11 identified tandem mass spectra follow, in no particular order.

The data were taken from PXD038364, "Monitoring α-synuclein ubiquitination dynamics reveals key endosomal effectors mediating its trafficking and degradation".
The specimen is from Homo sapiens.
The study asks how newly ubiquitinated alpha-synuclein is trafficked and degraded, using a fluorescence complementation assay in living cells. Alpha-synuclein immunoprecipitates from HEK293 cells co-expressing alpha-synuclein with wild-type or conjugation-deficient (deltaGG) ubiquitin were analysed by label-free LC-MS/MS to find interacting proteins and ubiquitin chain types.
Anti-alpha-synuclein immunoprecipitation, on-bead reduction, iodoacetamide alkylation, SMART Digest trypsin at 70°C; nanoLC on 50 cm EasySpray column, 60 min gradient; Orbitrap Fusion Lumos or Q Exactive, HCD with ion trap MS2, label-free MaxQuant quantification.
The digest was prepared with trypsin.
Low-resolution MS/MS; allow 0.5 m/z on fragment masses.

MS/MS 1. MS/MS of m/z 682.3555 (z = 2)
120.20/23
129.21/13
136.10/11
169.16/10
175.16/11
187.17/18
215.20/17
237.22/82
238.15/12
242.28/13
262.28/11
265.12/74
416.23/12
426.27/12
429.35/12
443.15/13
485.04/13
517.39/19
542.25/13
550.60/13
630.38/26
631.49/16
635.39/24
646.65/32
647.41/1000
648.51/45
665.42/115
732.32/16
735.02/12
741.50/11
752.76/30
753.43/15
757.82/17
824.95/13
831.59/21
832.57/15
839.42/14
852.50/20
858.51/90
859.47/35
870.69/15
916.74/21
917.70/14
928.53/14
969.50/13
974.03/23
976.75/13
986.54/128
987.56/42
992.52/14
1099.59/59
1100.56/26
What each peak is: a2 at 237.22 | b2 at 265.12 | y6 at 630.38 | y7 at 858.51 | y7 isotope at 859.47 | y8 at 986.54 | y8 isotope at 987.56 | y9 at 1099.59 | y9 isotope at 1100.56
Possible peptides: {"TYIQC[+125.0477]IAAISR": "90%"}
Source protein: Cullin-associated NEDD8-dissociated protein 1 (CAND1, Q86VP6)

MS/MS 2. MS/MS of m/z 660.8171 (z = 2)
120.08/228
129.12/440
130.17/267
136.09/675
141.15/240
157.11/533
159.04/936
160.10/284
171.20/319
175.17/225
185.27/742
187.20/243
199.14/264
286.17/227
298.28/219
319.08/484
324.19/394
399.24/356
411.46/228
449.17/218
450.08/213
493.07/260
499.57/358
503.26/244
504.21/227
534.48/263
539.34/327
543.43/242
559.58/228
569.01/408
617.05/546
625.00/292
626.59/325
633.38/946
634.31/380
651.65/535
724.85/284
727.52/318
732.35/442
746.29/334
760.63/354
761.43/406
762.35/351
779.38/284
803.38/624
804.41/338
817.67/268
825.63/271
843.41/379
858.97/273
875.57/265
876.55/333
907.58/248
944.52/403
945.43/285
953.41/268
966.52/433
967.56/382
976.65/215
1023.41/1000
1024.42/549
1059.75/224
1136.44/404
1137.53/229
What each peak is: y1-H2O at 129.12 | Imm-Y at 136.09 | a2 at 157.11 | b2 at 185.27 | b3 at 298.28 | y3 at 503.26 | y9^2+ at 569.01 | p-H2O^2+ at 651.65 | y5 at 732.35 | y6 at 803.38 | y6 isotope at 804.41 | y7 at 966.52 | y8 at 1023.41 | y8 isotope at 1024.42 | y9 at 1136.44 | y9 isotope at 1137.53
Possible peptides: {"ALLGYADNQC[+125.0477]K": "90%"}
Source protein: Glyoxalase domain-containing protein 4 (GLOD4, Q9HC38)

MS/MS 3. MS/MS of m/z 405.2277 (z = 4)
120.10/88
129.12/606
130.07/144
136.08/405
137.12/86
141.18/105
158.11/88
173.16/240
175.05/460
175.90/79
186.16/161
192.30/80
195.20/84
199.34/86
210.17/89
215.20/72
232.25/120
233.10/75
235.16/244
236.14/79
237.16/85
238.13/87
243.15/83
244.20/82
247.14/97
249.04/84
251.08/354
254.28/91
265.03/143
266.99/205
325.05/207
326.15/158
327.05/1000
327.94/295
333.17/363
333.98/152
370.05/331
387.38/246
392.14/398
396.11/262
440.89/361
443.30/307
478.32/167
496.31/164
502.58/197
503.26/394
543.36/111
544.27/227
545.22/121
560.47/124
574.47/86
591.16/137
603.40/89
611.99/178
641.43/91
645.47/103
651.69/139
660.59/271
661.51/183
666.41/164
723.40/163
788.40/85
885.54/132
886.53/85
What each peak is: y1 at 175.05 | y2-NH3 at 215.20 | y2 at 232.25 | y3 at 333.17 | b4 at 396.11 | y11^3+ at 440.89 | y7^2+ at 443.30 | y9^2+ or y5-NH3 at 543.36 | y5 at 560.47 | y10^2+ at 611.99 | y11^2+ at 660.59 | y6 at 788.40 | y7 at 885.54 | y7 isotope at 886.53
Possible peptides: {"IGKPHTVPC[+125.0477]KVTGR": "90%"}
Source protein: Small ribosomal subunit protein uS5 (RPS2, P15880)

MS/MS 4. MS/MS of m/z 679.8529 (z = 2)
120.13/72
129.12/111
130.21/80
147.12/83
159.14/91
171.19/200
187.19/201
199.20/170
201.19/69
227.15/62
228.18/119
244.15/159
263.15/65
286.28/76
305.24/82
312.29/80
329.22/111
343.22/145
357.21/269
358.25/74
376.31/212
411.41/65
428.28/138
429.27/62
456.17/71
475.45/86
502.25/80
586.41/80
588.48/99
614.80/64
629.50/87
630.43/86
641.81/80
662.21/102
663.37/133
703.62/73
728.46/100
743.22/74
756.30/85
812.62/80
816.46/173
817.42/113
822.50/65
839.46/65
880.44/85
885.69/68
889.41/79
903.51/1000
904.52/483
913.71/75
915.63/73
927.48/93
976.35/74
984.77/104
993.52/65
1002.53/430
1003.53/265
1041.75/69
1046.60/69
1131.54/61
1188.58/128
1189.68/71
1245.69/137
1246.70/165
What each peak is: y1-H2O at 129.12 | y1 at 147.12 | b2 at 171.19 | b3 at 228.18 | y3 at 305.24 | a4 at 329.22 | b4 at 357.21 | y4 at 376.31 | a5 at 428.28 | b5 at 456.17 | y5 at 475.45 | y6 at 588.48 | y7 at 816.46 | y7 isotope at 817.42 | y8 at 903.51 | y8 isotope at 904.52 | y9 at 1002.53 | y9 isotope at 1003.53 | y10 at 1131.54 | y11 at 1188.58 | y11 isotope at 1189.68 | y12 at 1245.69
Possible peptides: {"LGGEVSC[+125.0477]LVAGTK": "90%"}
Source protein: Electron transfer flavoprotein subunit alpha, mitochondrial (ETFA, P13804)

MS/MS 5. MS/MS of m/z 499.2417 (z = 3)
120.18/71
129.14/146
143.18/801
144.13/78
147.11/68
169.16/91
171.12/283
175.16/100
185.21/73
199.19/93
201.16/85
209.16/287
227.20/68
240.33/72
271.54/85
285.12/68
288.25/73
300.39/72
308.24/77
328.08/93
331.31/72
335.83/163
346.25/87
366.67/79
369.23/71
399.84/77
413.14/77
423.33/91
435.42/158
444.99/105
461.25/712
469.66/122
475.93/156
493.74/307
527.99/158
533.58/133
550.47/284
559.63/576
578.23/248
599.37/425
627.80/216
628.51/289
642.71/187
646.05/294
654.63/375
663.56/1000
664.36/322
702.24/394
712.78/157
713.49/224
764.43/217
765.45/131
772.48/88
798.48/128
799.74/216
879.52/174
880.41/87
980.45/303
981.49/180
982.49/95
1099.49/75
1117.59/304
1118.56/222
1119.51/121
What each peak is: Imm-F at 120.18 | a2 at 143.18 | b2 at 171.12 | y1 at 175.16 | y2 at 288.25 | b6-H2O^2+ at 300.39 | b7^2+ at 366.67 | y3 at 435.42 | y11^3+ at 475.93 | y8-H2O^2+ at 550.47 | y8^2+ at 559.63 | b6-H2O at 599.37 | y9^2+ at 627.80 | y10^2+ at 663.56 | y11^2+ at 712.78 | y5 at 764.43 | y5 isotope at 765.45 | y6 at 879.52 | y6 isotope at 880.41 | y7 at 980.45 | y7 isotope at 981.49 | y8-H2O at 1099.49 | y8 at 1117.59 | y8 isotope at 1118.56
Possible peptides: {"AVAHHTDC[+125.0477]TFIR": "90%"}
Source protein: 26S proteasome regulatory subunit 8 (PSMC5, P62195)

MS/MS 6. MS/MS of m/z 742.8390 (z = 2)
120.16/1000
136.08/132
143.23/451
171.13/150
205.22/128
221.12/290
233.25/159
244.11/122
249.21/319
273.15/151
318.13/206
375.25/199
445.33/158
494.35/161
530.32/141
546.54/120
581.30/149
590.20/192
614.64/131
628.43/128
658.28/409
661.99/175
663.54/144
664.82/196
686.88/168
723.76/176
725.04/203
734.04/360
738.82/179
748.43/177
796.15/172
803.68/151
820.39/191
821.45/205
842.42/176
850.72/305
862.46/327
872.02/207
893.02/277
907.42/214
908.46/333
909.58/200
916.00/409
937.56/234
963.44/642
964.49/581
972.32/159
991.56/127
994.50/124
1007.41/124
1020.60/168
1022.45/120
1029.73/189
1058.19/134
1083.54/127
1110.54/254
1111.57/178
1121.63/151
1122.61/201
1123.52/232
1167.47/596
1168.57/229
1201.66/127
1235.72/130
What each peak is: Imm-F at 120.16 | a2 at 143.23 | b2 at 171.13 | b3 at 318.13 | b4 at 375.25 | a5 at 494.35 | y11^2+ at 658.28 | p-H2O^2+ at 734.04 | y7 at 862.46 | y8 at 963.44 | y9 at 1110.54 | y9 isotope at 1111.57 | y10 at 1167.47
Possible peptides: {"GIFGFTDSDC[+125.0477]IGK": "90%"}
Source protein: Tryptophan--tRNA ligase, cytoplasmic (WARS1, P23381)

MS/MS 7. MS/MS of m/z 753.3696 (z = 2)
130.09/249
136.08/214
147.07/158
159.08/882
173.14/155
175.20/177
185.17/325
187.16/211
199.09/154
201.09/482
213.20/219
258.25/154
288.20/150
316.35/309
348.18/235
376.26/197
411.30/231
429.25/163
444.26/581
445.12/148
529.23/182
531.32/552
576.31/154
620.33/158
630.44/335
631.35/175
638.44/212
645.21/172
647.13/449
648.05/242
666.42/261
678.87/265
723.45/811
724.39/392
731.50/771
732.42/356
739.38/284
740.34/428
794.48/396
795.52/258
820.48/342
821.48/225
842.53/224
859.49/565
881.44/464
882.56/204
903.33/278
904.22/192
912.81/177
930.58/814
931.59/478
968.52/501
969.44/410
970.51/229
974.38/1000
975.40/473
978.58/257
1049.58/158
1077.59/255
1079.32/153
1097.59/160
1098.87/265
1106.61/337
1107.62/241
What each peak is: y1-NH3 at 130.09 | y1 at 147.07 | a2 at 173.14 | b2 at 201.09 | y2-H2O at 258.25 | b3-H2O at 411.30 | b3 at 429.25 | y4 at 444.26 | y4 isotope at 445.12 | y5 at 531.32 | b4 at 576.31 | y6 at 630.44 | y6 isotope at 631.35 | b5 at 647.13 | b5 isotope at 648.05 | y7 at 731.50 | y7 isotope at 732.42 | y8-NH3 at 842.53 | y8 at 859.49 | y9 at 930.58 | y9 isotope at 931.59 | y10 at 1077.59
Possible peptides: {"LSC[+125.0477]FAQTVSPAEK": "90%"}
Source protein: Fascin (FSCN1, Q16658)

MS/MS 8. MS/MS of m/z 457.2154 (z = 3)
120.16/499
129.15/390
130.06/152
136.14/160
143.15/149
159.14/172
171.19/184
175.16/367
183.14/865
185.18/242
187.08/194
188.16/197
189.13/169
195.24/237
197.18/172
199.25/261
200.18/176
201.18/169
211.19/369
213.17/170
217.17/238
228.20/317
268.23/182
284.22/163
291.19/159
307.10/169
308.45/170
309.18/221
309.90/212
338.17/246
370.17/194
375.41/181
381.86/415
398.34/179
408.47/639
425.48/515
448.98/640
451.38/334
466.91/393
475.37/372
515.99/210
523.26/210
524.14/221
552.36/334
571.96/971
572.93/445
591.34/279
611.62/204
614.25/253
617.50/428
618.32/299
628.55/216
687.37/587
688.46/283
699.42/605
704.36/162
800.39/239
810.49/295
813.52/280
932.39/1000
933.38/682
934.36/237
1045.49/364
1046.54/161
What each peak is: Imm-Y at 136.14 | y1 at 175.16 | b2 at 228.20 | y2 at 338.17 | y8^3+ or b6-H2O^2+ at 381.86 | p-H2O^3+ at 451.38 | y6^2+ at 466.91 | y3 at 475.37 | y7^2+ at 523.26 | y8^2+ at 571.96 | y5 at 704.36 | y6 at 932.39 | y6 isotope at 933.38 | y7 at 1045.49 | y7 isotope at 1046.54
Possible peptides: {"INPIC[+125.0477]NDHYR": "90%"}
Source protein: Lymphokine-activated killer T-cell-originated protein kinase (PBK, Q96KB5)

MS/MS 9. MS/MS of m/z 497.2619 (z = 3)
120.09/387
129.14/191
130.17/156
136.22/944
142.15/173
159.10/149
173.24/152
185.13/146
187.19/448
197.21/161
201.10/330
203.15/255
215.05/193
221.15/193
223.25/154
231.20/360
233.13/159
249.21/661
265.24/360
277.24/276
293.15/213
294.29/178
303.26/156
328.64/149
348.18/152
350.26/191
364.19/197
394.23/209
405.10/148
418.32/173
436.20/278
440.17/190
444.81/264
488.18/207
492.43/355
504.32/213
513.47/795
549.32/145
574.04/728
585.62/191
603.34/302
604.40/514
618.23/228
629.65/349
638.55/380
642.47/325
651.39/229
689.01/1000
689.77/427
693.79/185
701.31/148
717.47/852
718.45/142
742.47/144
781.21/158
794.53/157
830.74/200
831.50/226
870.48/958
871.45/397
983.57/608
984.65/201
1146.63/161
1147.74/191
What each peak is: y1-H2O at 129.14 | Imm-Y at 136.22 | a2 at 187.19 | b2-H2O at 197.21 | b2 or y5^3+ at 215.05 | y2 at 303.26 | y6^2+ at 436.20 | y7^2+ at 492.43 | y4 at 513.47 | y8^2+ at 574.04 | y9^2+ at 638.55 | y5 at 642.47 | y10^2+ at 689.01 | y6 at 870.48 | y6 isotope at 871.45 | y7 at 983.57 | y7 isotope at 984.65 | y8 at 1146.63
Possible peptides: {"ITEYLC[+125.0477]EPLRK": "90%"}

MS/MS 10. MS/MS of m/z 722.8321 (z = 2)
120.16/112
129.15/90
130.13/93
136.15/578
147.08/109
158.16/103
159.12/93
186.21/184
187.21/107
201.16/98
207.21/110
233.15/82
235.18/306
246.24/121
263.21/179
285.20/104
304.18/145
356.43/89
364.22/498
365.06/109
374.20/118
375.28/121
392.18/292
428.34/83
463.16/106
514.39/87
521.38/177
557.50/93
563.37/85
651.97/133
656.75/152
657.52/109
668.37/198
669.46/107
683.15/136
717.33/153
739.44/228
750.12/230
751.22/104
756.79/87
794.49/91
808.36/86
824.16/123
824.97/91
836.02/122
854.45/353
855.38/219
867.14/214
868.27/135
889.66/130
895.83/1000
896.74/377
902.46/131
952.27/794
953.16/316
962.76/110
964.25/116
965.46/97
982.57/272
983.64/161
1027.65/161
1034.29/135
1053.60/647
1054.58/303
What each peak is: Imm-F at 120.16 | y1-H2O at 129.15 | y1-NH3 at 130.13 | y1 at 147.08 | y2 at 246.24 | a2 at 364.22 | b2-H2O or y3 at 374.20 | b2 at 392.18 | b3 at 463.16 | y4 at 521.38 | a4 at 563.37 | y5 at 668.37 | y5 isotope at 669.46 | y6 at 739.44 | y7 at 854.45 | y7 isotope at 855.38 | y8 at 982.57 | y8 isotope at 983.64 | y9 at 1053.60 | y9 isotope at 1054.58
Possible peptides: {"YC[+125.0477]AQDAFFQVK": "90%"}
Source protein: Delta(3,5)-Delta(2,4)-dienoyl-CoA isomerase, mitochondrial (ECH1, Q13011)

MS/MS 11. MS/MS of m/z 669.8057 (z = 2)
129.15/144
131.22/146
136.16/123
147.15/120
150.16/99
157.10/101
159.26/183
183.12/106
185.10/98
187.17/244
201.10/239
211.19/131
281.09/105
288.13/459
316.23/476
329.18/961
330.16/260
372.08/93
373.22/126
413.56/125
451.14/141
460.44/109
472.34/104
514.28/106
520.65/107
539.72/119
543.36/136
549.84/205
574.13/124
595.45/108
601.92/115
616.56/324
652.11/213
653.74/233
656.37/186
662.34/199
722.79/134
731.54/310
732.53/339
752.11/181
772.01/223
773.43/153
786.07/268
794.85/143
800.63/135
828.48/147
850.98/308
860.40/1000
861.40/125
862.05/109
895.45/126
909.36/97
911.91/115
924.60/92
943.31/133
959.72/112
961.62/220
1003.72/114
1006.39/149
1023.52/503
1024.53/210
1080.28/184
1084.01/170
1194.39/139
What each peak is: y1-H2O at 129.15 | Imm-Y at 136.16 | y1 at 147.15 | Imm-W at 159.26 | a2 at 288.13 | b2 at 316.23 | y3 at 373.22 | a3 at 451.14 | y5 at 616.56 | y6 at 731.54 | y7 at 860.40 | y7 isotope at 861.40 | y8 at 1023.52 | y8 isotope at 1024.53
Possible peptides: {"SC[+125.0477]YEDGWLIK": "90%"}
Source protein: Glycine cleavage system H protein, mitochondrial (GCSH, P23434)